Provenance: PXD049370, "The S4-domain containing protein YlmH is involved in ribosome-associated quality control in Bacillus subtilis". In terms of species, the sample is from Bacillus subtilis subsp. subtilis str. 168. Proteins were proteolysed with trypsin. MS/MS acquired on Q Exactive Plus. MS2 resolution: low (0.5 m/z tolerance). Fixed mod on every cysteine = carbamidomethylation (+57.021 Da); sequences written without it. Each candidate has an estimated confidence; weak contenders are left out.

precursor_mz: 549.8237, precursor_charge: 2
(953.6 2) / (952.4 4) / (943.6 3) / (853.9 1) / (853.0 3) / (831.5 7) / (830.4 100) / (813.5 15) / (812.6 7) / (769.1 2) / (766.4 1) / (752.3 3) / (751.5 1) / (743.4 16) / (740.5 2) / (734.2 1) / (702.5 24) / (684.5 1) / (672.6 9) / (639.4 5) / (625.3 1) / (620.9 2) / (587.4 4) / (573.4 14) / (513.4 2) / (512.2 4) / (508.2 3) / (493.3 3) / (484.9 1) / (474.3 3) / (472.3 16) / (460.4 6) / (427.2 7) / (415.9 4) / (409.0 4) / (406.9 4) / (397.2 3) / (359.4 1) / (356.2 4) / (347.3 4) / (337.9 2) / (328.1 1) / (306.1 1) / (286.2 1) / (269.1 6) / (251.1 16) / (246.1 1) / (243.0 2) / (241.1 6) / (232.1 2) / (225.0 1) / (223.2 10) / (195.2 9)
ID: [Acetyl]-LLQDIDLVK (medium, 80%)
Precursor neutral mass: 1097.633 Da
Assignments:
- 241.1: a2
- 251.1: b2-H2O
- 269.1: b2
- 397.2: b3
- 415.9: y7^2
- 472.3: y8^2
- 474.3: y4
- 512.2: b4
- 513.4: b4 M+1
- 587.4: y5
- 702.5: y6
- 812.6: y7-H2O
- 813.5: y7-NH3
- 830.4: y7
- 831.5: y7 M+1
- 943.6: y8
- 952.4: b8